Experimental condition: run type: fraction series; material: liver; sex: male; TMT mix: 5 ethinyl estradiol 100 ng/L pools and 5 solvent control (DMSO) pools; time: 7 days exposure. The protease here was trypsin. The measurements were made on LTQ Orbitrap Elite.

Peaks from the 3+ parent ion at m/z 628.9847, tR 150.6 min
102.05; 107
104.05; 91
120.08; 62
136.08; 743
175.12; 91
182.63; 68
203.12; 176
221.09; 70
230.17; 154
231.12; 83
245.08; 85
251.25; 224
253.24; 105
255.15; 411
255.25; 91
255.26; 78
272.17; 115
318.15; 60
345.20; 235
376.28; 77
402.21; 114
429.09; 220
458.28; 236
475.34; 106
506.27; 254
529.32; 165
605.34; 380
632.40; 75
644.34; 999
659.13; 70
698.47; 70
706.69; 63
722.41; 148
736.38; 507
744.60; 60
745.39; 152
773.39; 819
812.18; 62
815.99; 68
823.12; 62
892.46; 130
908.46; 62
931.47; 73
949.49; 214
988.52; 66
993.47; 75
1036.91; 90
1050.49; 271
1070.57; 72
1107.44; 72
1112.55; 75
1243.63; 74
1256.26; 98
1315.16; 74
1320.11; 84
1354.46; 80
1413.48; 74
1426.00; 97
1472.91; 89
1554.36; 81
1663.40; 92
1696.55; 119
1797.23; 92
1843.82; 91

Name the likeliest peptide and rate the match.
[+229.1629]-DLADEYGGVMVSFPR
Confidence: confident

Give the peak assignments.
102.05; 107 immonium E
104.05; 91 immonium M
120.08; 62 immonium F
136.08; 743 immonium Y
175.12; 91 y(1)
182.63; 68 ?
203.12; 176 int(VM-CO)
221.09; 70 int(YG)
230.17; 154 tag ion
231.12; 83 int(VM)
245.08; 85 int(DE)
251.25; 224 ?
253.24; 105 ?
255.15; 411 y(2)-NH3
255.25; 91 ?
255.26; 78 ?
272.17; 115 y(2)
318.15; 60 int(MVS)
345.20; 235 b(1)
376.28; 77 ?
402.21; 114 y(3)-NH3
429.09; 220 ?
458.28; 236 b(2)
475.34; 106 ?
506.27; 254 y(4)
529.32; 165 b(3)
605.34; 380 y(5)
632.40; 75 ?
644.34; 999 b(4)
659.13; 70 ?
698.47; 70 ?
706.69; 63 ?
722.41; 148 ?
736.38; 507 y(6)
744.60; 60 ?
745.39; 152 a(5)
773.39; 819 b(5)
812.18; 62 ?
815.99; 68 ?
823.12; 62 ?
892.46; 130 y(8)
908.46; 62 ?
931.47; 73 y(9)-H2O
949.49; 214 y(9)
988.52; 66 ?
993.47; 75 b(7)
1036.91; 90 ?
1050.49; 271 b(8)
1070.57; 72 ?
1107.44; 72 ?
1112.55; 75 y(10)
1243.63; 74 ?
1256.26; 98 ?
1315.16; 74 ?
1320.11; 84 ?
1354.46; 80 ?
1413.48; 74 ?
1426.00; 97 ?
1472.91; 89 ?
1554.36; 81 ?
1663.40; 92 ?
1696.55; 119 ?
1797.23; 92 ?
1843.82; 91 ?

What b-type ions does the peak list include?
b1, b2, b3, b4, b5, b7 and b8.

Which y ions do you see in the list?
y1, y2, y4, y5, y6, y8, y9 and y10.